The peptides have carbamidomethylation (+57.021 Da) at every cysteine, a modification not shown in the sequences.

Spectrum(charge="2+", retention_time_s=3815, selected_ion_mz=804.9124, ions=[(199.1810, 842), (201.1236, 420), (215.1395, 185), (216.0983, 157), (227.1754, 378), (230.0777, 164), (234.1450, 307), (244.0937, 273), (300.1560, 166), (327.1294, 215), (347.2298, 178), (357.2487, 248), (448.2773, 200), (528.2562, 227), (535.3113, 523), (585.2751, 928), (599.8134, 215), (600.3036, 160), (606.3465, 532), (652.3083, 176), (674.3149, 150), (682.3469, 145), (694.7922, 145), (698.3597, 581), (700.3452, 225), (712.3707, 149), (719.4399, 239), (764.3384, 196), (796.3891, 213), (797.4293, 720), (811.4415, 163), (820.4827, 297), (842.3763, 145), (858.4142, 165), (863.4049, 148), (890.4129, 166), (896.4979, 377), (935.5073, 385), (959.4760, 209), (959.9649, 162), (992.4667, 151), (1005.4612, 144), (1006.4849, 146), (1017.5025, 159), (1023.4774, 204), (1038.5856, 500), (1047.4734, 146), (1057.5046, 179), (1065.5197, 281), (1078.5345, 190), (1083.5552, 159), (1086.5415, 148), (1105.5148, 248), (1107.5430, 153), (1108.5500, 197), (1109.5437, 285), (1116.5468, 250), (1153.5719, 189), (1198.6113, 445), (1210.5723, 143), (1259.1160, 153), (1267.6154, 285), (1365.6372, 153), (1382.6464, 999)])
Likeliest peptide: LLDNW(diox)DTLASTLSK (0.90)
PTMs: dioxidation on W5
Molecular formula: C70H113N17O26
Error: +3.7 ppm
Explained intensity: 30%
Protein: Apolipoprotein A-I (APOA1, P15497)
Organism: Bos taurus
Precursor neutral mass: 1607.810 Da
Peak assignments: 199.1810 -> a(2), 227.1754 -> b(2), 234.1450 -> y(2), 347.2298 -> y(3), 448.2773 -> y(4), 535.3113 -> y(5), 606.3465 -> y(6), 674.3149 -> b(5), 820.4827 -> y(8), 935.5073 -> y(9), 1153.5719 -> y(10), 1267.6154 -> y(11), 1382.6464 -> y(12)

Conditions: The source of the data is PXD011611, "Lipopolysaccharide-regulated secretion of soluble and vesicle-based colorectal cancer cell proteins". The sample comes from Homo sapiens. The sample: health: colorectal cancer. The digestion used trypsin. Precursors were fragmented using HCD; instrument: Q Exactive.